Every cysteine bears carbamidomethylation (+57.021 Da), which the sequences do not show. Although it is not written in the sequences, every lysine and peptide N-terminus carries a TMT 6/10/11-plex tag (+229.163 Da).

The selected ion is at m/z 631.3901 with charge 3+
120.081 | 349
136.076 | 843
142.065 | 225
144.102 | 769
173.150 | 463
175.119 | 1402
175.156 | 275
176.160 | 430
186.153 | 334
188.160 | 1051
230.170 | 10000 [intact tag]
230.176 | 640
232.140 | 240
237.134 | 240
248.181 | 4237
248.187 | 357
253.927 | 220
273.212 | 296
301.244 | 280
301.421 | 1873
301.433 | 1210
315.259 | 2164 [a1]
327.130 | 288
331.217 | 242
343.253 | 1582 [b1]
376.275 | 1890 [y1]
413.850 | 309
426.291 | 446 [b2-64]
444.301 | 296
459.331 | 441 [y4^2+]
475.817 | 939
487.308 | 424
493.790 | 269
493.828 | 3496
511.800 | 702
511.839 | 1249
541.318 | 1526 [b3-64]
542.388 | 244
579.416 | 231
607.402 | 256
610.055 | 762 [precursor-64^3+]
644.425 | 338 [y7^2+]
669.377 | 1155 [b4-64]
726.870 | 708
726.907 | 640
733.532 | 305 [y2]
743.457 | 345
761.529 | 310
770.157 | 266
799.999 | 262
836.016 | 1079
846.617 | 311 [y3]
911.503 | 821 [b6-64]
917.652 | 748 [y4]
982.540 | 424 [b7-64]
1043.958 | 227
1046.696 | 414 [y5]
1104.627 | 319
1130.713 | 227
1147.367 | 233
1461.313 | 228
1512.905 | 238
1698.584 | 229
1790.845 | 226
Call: LM(ox)DQLEALKK - high, 99%
Mods: oxidation on M2 | Explained intensity: 44% | Cleavages seen: 7 of 9 | Source protein: Vacuolar protein sorting-associated protein VTA1 homolog (Vta1, Q9CR26) | Residues: 63-72 | Protein's organism: Mus musculus

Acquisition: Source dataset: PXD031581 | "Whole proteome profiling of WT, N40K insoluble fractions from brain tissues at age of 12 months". The sample under study is from Mus musculus. Experimental condition: run type: fraction series; material: hippocampus; time: 12 months of age; extract: RIPA-insoluble fraction (8 M urea, 2% SDS); tmt mix: wild type and N40K transgenic; fraction: 30. The protease here was trypsin. Instrument: Q Exactive HF; fragmentation: HCD.